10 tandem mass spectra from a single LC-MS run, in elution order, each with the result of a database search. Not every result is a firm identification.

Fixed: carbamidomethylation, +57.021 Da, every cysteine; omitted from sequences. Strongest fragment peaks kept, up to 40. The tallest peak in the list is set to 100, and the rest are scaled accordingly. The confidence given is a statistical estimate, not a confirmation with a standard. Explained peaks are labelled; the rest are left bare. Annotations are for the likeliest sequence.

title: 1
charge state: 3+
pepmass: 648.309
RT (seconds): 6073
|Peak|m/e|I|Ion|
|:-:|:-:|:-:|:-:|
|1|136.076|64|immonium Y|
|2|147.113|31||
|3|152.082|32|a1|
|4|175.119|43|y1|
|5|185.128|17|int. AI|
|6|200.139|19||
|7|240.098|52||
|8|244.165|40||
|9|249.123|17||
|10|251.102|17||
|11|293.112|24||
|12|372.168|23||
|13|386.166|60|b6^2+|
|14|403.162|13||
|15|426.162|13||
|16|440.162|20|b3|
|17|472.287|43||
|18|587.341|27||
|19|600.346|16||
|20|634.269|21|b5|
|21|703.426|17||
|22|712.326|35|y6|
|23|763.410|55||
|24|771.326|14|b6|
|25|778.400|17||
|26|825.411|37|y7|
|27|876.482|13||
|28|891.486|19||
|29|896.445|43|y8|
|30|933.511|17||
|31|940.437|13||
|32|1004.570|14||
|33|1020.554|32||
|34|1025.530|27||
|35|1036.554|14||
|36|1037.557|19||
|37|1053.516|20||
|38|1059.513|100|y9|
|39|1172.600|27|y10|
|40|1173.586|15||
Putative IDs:
1. (ac)-HEMPPHIYAISESAYR, probability 85%
Modifications: acetylation on the N-terminus
Cleavages seen: 8 of 15
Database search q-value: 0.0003
Order not fixed by the main ion series: H1-M3, S11-Y15

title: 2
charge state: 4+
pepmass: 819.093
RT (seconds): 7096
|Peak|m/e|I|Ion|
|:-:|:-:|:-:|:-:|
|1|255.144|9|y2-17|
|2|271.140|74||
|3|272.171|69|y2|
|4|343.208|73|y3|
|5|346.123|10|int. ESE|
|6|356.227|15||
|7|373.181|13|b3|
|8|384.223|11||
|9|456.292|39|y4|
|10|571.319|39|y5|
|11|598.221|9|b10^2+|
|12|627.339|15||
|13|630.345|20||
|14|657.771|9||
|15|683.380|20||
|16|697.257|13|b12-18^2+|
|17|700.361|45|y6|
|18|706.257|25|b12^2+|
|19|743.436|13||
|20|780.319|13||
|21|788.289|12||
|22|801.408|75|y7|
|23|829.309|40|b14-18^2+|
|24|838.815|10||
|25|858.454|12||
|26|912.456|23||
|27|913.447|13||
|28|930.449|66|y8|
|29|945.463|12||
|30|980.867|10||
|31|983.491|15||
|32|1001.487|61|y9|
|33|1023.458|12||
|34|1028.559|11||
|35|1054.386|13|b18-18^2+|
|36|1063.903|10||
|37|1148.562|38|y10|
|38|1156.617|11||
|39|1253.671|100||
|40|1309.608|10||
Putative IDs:
1. RTDS(ph)THSSNESEYTFSSEFAETEDIAPR, probability 25%
2. RTDSTHS(ph)SNESEYTFSSEFAETEDIAPR, probability 25%
3. RTDSTHSS(ph)NESEYTFSSEFAETEDIAPR, probability 25%
4. RTDST(ph)HSSNESEYTFSSEFAETEDIAPR, probability 10%
The peaks do not settle the modification site.

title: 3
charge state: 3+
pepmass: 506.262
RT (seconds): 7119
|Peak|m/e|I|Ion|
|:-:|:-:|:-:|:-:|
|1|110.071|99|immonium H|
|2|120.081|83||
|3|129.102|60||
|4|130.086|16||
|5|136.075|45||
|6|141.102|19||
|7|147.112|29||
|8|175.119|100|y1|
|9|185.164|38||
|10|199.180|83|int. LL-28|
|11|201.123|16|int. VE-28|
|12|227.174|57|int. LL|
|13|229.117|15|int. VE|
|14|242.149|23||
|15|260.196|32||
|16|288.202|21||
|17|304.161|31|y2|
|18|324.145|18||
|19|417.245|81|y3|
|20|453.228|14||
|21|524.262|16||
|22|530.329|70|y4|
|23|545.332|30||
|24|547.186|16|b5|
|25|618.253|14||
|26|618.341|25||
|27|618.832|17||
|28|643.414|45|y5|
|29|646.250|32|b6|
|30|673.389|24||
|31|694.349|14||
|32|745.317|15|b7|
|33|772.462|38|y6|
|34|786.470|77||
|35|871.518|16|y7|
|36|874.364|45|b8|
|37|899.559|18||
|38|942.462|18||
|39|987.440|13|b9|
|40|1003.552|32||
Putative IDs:
1. SGHDQVVELLLER plus a sodium ion in place of a proton (+21.982 Da), site not determined, probability 90%

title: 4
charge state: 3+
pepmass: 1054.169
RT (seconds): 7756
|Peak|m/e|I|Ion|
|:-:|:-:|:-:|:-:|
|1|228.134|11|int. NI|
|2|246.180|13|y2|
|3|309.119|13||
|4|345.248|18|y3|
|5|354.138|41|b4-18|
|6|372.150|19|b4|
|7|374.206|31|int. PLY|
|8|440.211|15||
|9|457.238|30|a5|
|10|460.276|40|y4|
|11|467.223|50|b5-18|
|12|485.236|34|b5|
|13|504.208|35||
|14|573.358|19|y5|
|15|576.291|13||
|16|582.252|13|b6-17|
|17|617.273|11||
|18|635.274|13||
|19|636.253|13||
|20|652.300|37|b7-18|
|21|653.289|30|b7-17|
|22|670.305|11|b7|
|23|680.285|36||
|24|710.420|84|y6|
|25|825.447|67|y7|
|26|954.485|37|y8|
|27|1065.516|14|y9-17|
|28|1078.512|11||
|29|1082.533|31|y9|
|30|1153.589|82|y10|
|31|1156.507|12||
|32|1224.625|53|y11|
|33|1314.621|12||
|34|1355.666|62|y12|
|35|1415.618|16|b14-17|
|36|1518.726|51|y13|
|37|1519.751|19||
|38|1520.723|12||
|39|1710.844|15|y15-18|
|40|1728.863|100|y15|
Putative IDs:
1. EGANINAQSQNGFTPLYMAAQEN(deam)HIDVVK, probability 99%
Modifications: deamidation on N23
Cleavages seen: 16 of 28
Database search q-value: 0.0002
Order not fixed by the main ion series: E1-N4, N6-A7, Q8-T14, P15-L16, V28-K29

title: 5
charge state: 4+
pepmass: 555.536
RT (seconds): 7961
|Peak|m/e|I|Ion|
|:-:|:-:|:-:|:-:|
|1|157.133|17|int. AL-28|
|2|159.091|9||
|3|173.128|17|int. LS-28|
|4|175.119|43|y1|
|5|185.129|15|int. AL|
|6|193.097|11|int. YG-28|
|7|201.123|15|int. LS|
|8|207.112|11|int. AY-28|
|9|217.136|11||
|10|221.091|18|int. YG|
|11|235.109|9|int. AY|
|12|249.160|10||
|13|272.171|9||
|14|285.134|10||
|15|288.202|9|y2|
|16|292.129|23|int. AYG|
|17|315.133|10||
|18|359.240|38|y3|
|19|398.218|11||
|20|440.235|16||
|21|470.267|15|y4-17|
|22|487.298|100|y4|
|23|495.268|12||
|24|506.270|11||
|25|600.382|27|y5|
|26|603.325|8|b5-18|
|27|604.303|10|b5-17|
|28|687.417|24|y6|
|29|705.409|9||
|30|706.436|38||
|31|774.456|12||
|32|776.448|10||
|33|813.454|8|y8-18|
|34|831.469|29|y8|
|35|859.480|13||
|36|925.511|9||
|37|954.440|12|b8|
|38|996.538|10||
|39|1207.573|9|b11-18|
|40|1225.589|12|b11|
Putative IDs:
1. (ac)-KHEALMSDLSAYGSSIQALR, probability 80%

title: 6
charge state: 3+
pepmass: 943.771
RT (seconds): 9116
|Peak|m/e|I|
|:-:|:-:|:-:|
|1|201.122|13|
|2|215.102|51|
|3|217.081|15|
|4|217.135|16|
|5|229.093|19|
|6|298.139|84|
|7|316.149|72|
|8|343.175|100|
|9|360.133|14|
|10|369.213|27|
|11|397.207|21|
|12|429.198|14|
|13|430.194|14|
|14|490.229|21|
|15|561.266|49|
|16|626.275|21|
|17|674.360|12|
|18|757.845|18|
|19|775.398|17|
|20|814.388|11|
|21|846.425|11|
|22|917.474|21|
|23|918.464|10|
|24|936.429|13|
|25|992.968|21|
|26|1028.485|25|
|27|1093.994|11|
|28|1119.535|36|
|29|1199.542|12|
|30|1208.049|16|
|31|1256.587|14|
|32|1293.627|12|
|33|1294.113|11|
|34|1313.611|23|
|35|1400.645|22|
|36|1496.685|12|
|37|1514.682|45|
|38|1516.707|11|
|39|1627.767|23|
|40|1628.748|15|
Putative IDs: unknown

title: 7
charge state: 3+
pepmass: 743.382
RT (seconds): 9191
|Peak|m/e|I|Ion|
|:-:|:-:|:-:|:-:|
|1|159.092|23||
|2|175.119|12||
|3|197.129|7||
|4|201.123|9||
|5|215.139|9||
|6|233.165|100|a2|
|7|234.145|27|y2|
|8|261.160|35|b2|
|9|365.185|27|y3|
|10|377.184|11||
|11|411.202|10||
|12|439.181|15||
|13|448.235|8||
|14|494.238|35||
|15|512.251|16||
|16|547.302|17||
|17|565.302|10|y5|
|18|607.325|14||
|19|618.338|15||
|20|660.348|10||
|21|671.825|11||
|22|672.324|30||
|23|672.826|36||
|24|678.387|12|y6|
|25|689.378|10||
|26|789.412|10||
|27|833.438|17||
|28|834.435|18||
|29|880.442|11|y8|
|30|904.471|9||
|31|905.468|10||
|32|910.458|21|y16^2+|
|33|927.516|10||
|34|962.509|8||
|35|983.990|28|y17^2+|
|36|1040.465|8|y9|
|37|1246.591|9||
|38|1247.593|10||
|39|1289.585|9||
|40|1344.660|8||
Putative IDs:
1. FLFNELRPAVCSDLSIMSK isolated at M+1, probability 90%
Modifications: only the fixed ones
Cleavages seen: 8 of 18
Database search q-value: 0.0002
Order not fixed by the main ion series: F1-L2, N4-V10, S12-D13, S15-I16, S18-K19

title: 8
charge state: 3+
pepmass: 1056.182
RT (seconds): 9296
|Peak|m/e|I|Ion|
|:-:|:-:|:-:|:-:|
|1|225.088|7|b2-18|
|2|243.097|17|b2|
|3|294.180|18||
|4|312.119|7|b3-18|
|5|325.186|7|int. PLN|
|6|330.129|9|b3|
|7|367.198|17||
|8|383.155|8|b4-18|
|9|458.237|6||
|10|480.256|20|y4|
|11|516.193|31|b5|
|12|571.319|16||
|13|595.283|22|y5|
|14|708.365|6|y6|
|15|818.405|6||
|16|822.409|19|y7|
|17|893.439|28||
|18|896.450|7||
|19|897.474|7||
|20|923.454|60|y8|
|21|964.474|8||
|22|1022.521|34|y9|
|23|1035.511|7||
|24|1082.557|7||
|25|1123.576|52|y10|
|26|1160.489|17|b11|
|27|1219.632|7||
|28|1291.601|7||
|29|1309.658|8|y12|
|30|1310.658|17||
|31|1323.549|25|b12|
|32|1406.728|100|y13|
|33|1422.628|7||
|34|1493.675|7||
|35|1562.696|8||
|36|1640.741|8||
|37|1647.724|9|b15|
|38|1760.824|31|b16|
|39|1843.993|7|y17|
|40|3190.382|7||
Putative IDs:
1. (ac)-AESADYSVTGHYPLNLPSVTVTNLDTFGR, probability 85%
Modifications: acetylation on the N-terminus
Cleavages seen: 15 of 28
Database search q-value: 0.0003
Order not fixed by the main ion series: A1-E2, A4-D5, Y6-H11, P13-N15, S18-V19, T26-R29

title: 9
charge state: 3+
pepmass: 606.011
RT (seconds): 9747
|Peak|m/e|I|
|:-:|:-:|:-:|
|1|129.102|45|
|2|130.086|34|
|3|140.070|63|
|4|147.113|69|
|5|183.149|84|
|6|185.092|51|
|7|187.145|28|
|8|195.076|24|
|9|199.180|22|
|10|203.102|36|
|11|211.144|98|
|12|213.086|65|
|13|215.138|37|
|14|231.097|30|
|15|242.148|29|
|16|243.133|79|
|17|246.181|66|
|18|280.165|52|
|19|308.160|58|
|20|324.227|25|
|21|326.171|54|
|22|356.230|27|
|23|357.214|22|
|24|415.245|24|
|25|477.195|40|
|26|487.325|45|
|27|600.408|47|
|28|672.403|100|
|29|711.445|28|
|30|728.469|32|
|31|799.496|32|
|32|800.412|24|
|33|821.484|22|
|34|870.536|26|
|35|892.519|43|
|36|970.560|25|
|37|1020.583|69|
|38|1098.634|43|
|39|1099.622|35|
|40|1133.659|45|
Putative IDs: not identified

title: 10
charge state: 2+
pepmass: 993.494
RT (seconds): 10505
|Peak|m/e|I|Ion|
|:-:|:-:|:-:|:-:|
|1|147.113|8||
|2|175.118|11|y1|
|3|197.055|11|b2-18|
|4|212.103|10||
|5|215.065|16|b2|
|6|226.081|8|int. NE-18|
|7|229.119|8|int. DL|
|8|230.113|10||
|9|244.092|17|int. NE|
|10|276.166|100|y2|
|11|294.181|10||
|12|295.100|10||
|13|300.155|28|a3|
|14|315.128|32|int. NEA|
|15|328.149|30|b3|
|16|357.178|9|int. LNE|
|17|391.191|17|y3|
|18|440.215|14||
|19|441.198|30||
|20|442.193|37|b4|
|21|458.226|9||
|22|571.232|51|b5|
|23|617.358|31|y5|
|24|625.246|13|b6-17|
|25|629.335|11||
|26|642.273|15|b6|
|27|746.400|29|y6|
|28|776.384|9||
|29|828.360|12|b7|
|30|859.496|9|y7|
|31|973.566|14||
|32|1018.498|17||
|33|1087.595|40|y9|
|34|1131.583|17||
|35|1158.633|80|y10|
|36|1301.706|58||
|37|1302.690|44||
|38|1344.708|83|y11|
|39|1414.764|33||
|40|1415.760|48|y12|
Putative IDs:
1. (ac)-DGLNEAWADLLELIDTR, probability 85%
Modifications: acetylation on the N-terminus
Cleavages seen: 13 of 16
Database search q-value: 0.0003
Order not fixed by the main ion series: D1-G2, D9-L10

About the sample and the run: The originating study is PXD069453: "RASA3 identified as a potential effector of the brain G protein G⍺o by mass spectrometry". The specimen is from Mus musculus. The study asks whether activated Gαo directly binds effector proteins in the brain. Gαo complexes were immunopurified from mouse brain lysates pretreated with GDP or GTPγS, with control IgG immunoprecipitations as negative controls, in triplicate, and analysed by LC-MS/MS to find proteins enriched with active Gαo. Sample conditions: material: whole brain lysate immunoprecipitate; treatment: anti-Gαo IP, GTPγS; dose: 100 µM nucleotide; extract: gel plug in-gel tryptic digest. Peptides were generated by digestion with trypsin. Tandem mass spectra were obtained on Q Exactive Plus.